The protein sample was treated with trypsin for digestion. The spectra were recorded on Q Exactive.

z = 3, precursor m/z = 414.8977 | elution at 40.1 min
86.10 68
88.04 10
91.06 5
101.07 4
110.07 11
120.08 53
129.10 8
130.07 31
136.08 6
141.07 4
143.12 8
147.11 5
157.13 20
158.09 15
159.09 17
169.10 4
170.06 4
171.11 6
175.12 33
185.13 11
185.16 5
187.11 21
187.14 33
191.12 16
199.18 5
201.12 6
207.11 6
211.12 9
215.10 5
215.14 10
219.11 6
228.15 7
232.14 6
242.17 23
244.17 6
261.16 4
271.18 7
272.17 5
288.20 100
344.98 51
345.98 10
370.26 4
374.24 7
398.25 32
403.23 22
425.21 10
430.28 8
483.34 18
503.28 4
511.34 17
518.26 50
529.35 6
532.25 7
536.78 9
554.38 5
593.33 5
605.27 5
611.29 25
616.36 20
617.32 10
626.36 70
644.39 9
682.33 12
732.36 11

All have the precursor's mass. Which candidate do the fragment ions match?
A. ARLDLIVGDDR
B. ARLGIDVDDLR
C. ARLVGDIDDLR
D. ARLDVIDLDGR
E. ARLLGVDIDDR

B, i.e. ARLGIDVDDLR. Matched fragment ions of the b and y series: 2 for A, 10 for B, 5 for C, 3 for D and 5 for E.

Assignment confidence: 99%
Annotated peaks:
m/z 175.12: y1
m/z 288.20: y2
m/z 403.23: y3
m/z 518.26: y4
m/z 617.32: y5
m/z 732.36: y6
m/z 228.15: b2
m/z 398.25: b4
m/z 511.34: b5
m/z 626.36: b6
m/z 158.09: y1-NH3
m/z 271.18: y2-NH3
m/z 211.12: b2-NH3
m/z 191.12: b4-NH3^2
m/z 370.26: a4
m/z 483.34: a5
m/z 143.12: internal LG-CO
m/z 171.11: internal LG
m/z 187.11: internal DV-CO
m/z 215.10: internal DV
m/z 86.10: imm. L/I
m/z 88.04: imm. D